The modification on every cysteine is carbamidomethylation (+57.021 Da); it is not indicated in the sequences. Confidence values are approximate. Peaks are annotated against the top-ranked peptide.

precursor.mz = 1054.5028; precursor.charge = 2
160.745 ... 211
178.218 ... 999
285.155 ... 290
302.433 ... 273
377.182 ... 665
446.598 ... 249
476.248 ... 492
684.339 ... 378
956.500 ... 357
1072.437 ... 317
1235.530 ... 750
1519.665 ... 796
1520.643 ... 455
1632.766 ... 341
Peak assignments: y(5) = 684.34, y(10) = 1235.53, y(13) +GNL = 1519.67, y(14) +L = 1632.77, b(3) +TFQ = 377.18, b(4) +V = 476.25, int LGN = 285.16
Peptide: TFQVLGNLYSEGDCTYLK (highly likely)
Theoretical neutral mass: 2106.9932 Da
Source protein: Methylcrotonoyl-CoA carboxylase subunit alpha, mitochondrial (MCCC1, Q96RQ3)
Measured neutral mass: 2106.991 Da
Residues whose order the peaks leave open: T1-Q3, G6-L8, Y9-D13, C14-K18

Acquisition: This sample is of Homo sapiens origin. Recorded for this sample: material: retinal pigment epithelium, organelle-enriched fraction; clinical group: early AMD (Minnesota Grading System stage 2). Protein digestion was performed with trypsin. The mass spectrometer was Orbitrap Fusion Lumos.